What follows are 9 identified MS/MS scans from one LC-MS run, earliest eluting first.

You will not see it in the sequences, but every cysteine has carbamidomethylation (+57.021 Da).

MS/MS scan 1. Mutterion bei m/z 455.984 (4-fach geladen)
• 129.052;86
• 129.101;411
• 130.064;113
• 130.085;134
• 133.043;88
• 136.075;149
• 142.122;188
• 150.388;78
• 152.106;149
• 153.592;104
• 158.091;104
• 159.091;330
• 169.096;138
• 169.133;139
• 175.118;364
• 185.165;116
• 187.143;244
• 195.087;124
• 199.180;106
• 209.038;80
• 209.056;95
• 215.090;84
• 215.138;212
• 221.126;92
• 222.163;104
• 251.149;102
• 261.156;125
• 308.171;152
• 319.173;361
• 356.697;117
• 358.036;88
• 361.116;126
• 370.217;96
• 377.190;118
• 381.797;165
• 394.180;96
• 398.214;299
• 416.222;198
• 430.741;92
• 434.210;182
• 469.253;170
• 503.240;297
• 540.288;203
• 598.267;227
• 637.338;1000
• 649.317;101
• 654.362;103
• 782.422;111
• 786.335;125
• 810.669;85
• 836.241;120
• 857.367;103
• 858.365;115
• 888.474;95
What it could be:
1. LTFGHACVNALPAAHGGK - 90%
Bonds covered: 7 of 17 | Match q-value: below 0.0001 | Source protein: Putative Trehalose-phosphatase (NITMOv2_2495, A0A0K2GD95) | Observed mass: 1819.907 Da
Ions assigned: y7 (637.338) | y1-H2O (129.101) | y7(2+) (319.173) | y4 (398.214) | a2 (187.143) | b2 (215.138) | y6 (540.288) | PAAHG internal (434.210) | y5 (469.253) | y1-NH3 (130.085) | y3 (261.156) | PAAH internal (377.190) | b7(2+) (394.180) | imm(C(cam)) (133.043)

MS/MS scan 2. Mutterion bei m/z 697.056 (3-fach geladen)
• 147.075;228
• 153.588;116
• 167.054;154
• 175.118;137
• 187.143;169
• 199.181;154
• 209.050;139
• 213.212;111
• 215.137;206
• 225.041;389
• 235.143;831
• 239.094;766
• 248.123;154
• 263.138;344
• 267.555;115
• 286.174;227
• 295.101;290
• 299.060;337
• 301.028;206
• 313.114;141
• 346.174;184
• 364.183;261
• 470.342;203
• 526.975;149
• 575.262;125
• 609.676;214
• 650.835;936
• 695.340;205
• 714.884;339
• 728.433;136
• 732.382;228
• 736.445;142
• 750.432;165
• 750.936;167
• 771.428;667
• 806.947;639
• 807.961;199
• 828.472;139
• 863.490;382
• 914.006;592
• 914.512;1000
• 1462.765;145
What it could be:
1. YVTLALKPAYRPSAQASPR - 90%
Bonds covered: 7 of 18 | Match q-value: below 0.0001 | Source protein: DUF1015 domain-containing protein (NITMOv2_3738, A0A0K2GH05) | Observed mass: 2088.146 Da
Ions assigned: y17(2+)+i (914.512) | y12(2+) (650.835) | a2 (235.143) | y14(2+) (771.428) | y15(2+) (806.947) | y17(2+) (914.006) | y16(2+) (863.490) | b2 (263.138) | y13(2+) (714.884) | b3 (364.183) | TLA internal (286.174) | y17(3+) (609.676) | TL internal (215.137) | b3-H2O (346.174) | TL-CO internal (187.143) | y1 (175.118)

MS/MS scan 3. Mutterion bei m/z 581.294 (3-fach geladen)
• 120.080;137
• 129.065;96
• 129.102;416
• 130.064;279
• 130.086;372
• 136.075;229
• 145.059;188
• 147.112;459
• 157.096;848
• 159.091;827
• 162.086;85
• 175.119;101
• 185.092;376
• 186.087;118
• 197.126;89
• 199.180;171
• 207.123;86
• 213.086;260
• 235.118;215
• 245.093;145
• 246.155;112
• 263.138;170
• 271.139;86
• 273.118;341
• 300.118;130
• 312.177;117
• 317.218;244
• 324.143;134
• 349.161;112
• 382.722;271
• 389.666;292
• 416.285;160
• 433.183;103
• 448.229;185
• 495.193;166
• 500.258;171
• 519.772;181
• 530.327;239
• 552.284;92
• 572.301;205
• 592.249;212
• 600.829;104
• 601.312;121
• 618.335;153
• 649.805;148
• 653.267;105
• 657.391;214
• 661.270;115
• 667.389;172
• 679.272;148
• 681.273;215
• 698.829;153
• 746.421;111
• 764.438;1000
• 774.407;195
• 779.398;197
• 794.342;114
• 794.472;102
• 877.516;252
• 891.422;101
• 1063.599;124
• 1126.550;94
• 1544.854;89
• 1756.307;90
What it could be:
1. SPDGGQHWLPHNVGLK - 99%
Bonds covered: 12 of 15 | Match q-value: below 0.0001 | Source protein: BNR repeat protein (NITMOv2_0429, A0A0K2G7F3) | Observed mass: 1740.860 Da
Ions assigned: y7 (764.438) | a2 (157.096) | imm(W) (159.091) | y1 (147.112) | y1-H2O (129.102) | b2 (185.092) | y1-NH3 (130.086) | y7(2+) (382.722) | PD internal (213.086) | y8 (877.516) | y3 (317.218) | y5 (530.327) | PH internal (235.118) | PDGGQH internal (592.249) | y14(2+) (779.398) | PHNV internal (448.229) | y6 (667.389) | y4 (416.285) | PHNVGL internal (618.335) | b7 (679.272) | HW internal (324.143) | b3 (300.118) | y9 (1063.599) | GQ internal (186.087) | b7-H2O (661.270) | PHN internal (349.161) | y10(2+) (600.829) | b8(2+) (433.183) | y15(3+) (552.284) | PH-CO internal (207.123) | NVG internal (271.139)

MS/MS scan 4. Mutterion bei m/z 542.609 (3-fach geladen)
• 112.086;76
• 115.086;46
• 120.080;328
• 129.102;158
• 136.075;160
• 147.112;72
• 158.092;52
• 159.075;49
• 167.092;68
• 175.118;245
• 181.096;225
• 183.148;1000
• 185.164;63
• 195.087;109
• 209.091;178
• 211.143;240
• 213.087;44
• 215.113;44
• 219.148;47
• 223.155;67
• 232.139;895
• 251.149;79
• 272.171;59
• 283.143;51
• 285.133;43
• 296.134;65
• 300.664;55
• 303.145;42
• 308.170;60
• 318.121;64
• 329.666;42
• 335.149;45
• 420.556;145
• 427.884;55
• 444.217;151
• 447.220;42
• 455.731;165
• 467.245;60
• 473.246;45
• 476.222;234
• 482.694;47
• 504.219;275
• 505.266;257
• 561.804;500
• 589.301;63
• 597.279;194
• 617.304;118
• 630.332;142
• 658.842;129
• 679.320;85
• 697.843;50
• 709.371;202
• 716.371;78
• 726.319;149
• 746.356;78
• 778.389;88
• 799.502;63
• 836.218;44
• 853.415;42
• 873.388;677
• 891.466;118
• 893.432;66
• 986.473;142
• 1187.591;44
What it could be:
1. (pyro)-QPTGHLVFYRPDGR - 99%
Bonds covered: 10 of 13 | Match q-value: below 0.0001 | Source protein: Uncharacterized protein (NITMOv2_3356, A0A0K2GFL3) | Observed mass: 1624.805 Da
Ions assigned: y2 (232.139) | y9(2+) (561.804) | imm(F) (120.080) | b5 (504.219) | y8(2+) (505.266) | y1 (175.118) | a5 (476.222) | a2 (181.096) | y12(2+) (709.371) | b2 (209.091) | y7(2+) (455.731) | imm(Y) (136.075) | y4 (444.217) | y10(2+) (630.332) | y11(2+) (658.842) | b6 (617.304) | GH internal (195.087) | HL internal (251.149) | y6-NH3 (746.356) | b7 (716.371) | imm(R-NH3) (112.086) | GH-CO internal (167.092) | HL-CO internal (223.155) | y7-NH3 (893.432) | TGH internal (296.134) | GHL internal (308.170) | y5(2+) (300.664) | y1-NH3 (158.092) | b12(2+) (697.843) | TG internal (159.075) | y12(3+) (473.246) | y2-NH3 (215.113) | PD internal (213.087) | y7-NH3(2+) (447.220)
Another precursor seems to contribute: PIFEYVCR, 2+, precursor 542.27. Ions: b2 (211.143) | y2 (335.149) | y4 (597.279) | y5 (726.319) | y6 (873.388) | y7 (986.473)

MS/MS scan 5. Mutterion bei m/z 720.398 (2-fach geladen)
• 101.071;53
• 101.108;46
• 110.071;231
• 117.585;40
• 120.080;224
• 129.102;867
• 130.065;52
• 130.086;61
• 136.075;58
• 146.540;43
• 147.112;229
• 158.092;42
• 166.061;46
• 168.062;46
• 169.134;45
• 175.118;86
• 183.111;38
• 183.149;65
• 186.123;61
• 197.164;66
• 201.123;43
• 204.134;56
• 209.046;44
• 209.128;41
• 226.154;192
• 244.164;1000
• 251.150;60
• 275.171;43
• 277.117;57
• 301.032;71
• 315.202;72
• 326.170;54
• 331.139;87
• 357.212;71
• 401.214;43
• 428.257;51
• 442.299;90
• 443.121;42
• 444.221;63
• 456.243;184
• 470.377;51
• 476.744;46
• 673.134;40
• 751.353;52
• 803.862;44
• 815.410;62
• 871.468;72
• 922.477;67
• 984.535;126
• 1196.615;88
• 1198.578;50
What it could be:
1. KLDIACGLLPDPK - 90%
Bonds covered: 5 of 12 | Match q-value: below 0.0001 | Source protein: Daunorubicin/doxorubicin resistance ATP-binding protein DrrA (drrA, A0A0K2G7I3) | Observed mass: 1438.781 Da
Ions assigned: y2 (244.164) | y1-H2O (129.102) | y1 (147.112) | y2-H2O (226.154) | y4 (456.243) | CGL internal (331.139) | b8 (871.468) | b3 (357.212) | y1-NH3 (130.086) | LPD internal (326.170) | a1 (101.108) | y9-H2O(2+) (476.744)

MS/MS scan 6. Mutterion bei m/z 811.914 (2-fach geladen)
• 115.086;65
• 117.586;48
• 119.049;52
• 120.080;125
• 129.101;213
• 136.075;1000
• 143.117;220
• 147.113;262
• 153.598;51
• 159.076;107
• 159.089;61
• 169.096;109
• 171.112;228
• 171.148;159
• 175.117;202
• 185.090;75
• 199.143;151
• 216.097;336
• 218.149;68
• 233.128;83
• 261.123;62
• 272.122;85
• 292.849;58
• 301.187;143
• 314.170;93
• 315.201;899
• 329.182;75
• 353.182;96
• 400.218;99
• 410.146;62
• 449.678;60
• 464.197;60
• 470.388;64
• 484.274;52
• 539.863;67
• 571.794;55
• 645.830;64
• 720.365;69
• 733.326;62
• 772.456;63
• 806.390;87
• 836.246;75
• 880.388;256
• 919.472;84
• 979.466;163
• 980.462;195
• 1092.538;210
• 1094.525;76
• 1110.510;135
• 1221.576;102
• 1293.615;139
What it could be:
1. AVYPSSVLM(ox)CAIPAK - 90%
Bonds covered: 6 of 14 | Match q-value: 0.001 | Source protein: Histidinol dehydrogenase (hisD, A0A0K2G8J1) | Observed mass: 1621.813 Da
Ions assigned: imm(Y) (136.075) | y3 (315.201) | y1 (147.113) | b2 (171.112) | a2 (143.117) | y1-H2O (129.101) | y7 (806.390) | PSS internal (272.122) | y8 (919.472) | y2 (218.149) | PSSVL internal (484.274)
Another precursor seems to contribute: TGGLAELVCSNSLGSR, 2+, precursor 810.90. Ions: b2 (159.076) | y1 (175.117) | b3 (216.097) | b4 (329.182) | b5 (400.218) | y7 (720.365) | y8 (880.388) | y9 (979.466) | y10 (1092.538)

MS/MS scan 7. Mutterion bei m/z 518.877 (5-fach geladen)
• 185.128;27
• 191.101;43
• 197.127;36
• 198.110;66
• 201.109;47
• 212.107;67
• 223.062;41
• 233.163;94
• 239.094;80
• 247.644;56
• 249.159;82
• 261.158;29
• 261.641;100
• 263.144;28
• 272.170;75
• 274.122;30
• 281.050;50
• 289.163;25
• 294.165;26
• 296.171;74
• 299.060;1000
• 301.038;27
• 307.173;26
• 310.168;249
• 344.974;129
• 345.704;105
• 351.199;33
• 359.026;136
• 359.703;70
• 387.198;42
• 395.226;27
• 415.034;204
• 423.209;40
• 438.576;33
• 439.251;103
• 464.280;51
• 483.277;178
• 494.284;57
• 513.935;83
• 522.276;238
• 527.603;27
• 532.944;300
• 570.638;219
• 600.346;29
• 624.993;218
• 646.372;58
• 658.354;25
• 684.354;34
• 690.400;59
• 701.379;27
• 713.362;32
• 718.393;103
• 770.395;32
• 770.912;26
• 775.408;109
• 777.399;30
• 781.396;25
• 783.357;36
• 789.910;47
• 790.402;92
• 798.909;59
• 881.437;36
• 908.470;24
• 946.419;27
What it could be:
1. HREVPVYLGPEDRDLLSWRPR - 99%
Bonds covered: 12 of 20 | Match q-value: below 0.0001 | Source protein: Putative Hydrolase with N-terminal DNA-binding domain (NITMOv2_4601, A0A0K2GJ50) | Observed mass: 2589.349 Da
Ions assigned: y13(3+) (532.944) | b5(2+) (310.168) | b4 (522.276) | y14(3+) (570.638) | y15(3+) (624.993) | b6 (718.393) | b4(2+) (261.641) | y13-NH3(2+) (790.402) | y12(3+) (513.935) | y2 (272.170) | b6(2+) (359.703) | b3(2+) (212.107) | y13(2+) (798.909) | a6 (690.400) | a4 (494.284) | y7(2+) (464.280) | y13-H2O(2+) (789.910) | LSW internal (387.198) | b3 (423.209) | y5-NH3 (684.354) | y5(2+) (351.199) | y10(3+) (438.576) | y11-NH3(2+) (713.362) | y12(2+) (770.395) | y5 (701.379) | b2 (294.165)

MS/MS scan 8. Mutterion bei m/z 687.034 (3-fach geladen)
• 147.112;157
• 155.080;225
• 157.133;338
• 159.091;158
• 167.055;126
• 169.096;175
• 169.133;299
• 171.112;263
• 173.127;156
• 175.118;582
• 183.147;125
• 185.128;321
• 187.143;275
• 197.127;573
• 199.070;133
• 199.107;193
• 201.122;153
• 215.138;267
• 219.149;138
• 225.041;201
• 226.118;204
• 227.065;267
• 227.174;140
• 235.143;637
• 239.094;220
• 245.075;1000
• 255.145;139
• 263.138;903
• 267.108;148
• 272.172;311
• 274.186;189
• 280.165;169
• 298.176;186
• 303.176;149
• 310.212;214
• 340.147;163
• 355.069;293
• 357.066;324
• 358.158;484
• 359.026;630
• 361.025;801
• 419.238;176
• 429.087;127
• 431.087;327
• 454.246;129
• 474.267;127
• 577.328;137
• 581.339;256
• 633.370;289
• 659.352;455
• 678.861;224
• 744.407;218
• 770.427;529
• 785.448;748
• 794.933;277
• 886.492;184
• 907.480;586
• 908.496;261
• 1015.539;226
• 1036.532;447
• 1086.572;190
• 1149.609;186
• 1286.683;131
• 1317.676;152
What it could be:
1. EDLLTLGPALEHHTLFPR - 99%
Bonds covered: 13 of 17 | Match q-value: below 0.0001 | Source protein: Diaminopimelate epimerase (dapF, A0A0K2G7Y1) | Observed mass: 2058.080 Da
Ions assigned: b2 (245.075) | y7 (907.480) | y1 (175.118) | y6 (770.427) | b3 (358.158) | y11(2+) (659.352) | y8 (1036.532) | y2 (272.172) | y5 (633.370) | y14(2+) (794.933) | b2-H2O (227.065) | y12-H2O(2+) (678.861) | y13(2+) (744.407) | GPA internal (226.118) | y9 (1149.609) | y3 (419.238) | b3-H2O (340.147) | y2-NH3 (255.145) | y7(2+) (454.246)

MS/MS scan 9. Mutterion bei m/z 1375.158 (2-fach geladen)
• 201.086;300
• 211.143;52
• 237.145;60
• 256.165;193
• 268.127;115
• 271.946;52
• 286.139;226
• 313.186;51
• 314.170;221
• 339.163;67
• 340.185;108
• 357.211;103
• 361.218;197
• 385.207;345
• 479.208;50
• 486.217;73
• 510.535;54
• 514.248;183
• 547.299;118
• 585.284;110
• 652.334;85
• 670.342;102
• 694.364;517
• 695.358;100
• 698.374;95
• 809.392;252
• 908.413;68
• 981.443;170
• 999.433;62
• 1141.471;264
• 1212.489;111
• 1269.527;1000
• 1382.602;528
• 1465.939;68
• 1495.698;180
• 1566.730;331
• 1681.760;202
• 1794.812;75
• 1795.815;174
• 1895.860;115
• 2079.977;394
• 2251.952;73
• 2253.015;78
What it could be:
1. ALAELGDPSTLDALIGACGDDFWSVR - 99%
Bonds covered: 14 of 25 | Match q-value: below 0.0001 | Source protein: HEAT repeat domain-containing protein (NITMOv2_4500, A0A0K2GJ22) | Observed mass: 2748.301 Da
Ions assigned: y11 (1269.527) | y12 (1382.602) | y5 (694.364) | y19 (2079.977) | b4 (385.207) | y14 (1566.730) | AE internal (201.086) | y9 (1141.471) | y6 (809.392) | LGD internal (286.139) | LAE internal (314.170) | y15 (1681.760) | y3 (361.218) | b3 (256.165) | PSTLD internal (514.248) | y13 (1495.698) | y8 (981.443) | y4 (547.299) | PSTLDA internal (585.284) | a4 (357.211) | b7 (670.342) | b7-H2O (652.334)

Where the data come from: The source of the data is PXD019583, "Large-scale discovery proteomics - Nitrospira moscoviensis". The biological material was derived from Nitrospira moscoviensis. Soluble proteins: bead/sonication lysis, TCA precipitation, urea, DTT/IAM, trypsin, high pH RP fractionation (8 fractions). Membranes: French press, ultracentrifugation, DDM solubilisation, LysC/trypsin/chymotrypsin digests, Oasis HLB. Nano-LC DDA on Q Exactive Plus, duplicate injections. Recorded for this sample: run type: fraction series; strain: M-1; genome: NZ_CP011801.1; material: cells; medium: NOB mineral salts medium with nitrite; setting: membrane bioreactor, steady state; extract: soluble protein fraction, high pH reversed-phase fractionated; fraction: high pH fraction 6. Peptides were produced with trypsin as the protease.